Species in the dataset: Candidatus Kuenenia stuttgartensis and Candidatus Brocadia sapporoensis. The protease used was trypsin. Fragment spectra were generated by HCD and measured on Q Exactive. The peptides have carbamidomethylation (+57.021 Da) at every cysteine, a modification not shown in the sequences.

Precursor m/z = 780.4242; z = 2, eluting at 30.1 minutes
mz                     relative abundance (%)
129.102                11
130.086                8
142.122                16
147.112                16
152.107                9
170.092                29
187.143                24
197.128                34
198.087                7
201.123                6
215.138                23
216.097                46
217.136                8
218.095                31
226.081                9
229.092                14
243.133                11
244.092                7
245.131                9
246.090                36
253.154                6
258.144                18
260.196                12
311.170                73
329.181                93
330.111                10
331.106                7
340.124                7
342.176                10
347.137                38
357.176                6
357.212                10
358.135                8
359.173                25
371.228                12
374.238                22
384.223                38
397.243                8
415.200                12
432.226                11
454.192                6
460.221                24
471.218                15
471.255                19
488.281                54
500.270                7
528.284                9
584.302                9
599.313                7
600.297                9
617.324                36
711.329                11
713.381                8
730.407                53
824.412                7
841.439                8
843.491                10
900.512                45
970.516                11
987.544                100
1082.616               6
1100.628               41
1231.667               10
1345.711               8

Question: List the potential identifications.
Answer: LTNMLSGILENNLK
ID confidence: 99%

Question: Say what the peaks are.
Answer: 147.112 y1+; 260.196 y2+; 374.238 y3+; 488.281 y4+; 617.324 y5+; 730.407 y6+; 843.491 y7+; 900.512 y8+; 987.544 y9+; 1100.628 y10+; 1231.667 y11+; 1345.711 y12+; 215.138 b2+; 329.181 b3+; 460.221 b4+; 129.102 y1-H2O+; 130.086 y1-NH3+; 357.212 y3-NH3+; 471.255 y4-NH3+; 599.313 y5-H2O+; 600.297 y5-NH3+; 713.381 y6-NH3+; 970.516 y9-NH3+; 1082.616 y10-H2O+; 197.128 b2-H2O+; 311.170 b3-H2O+; 187.143 a2+; 432.226 a4+; 198.087 int TN-H2O; 201.123 int LS; 216.097 int TN; 217.136 int ML-CO; 218.095 int NM-CO; 226.081 int EN-H2O; 229.092 int NN; 243.133 int LE; 244.092 int EN; 245.131 int ML; 246.090 int NM; 258.144 int LSG; 340.124 int ENN-H2O; 342.176 int NNL; 347.137 int TNM; 357.176 int LEN; 358.135 int ENN; 359.173 int NML; 371.228 int LSGI; 471.218 int LENN

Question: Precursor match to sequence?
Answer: The theoretical value, m/z 780.4267, yields a relative error of -3.2 ppm.

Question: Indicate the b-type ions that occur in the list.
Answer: b2, b3 and b4.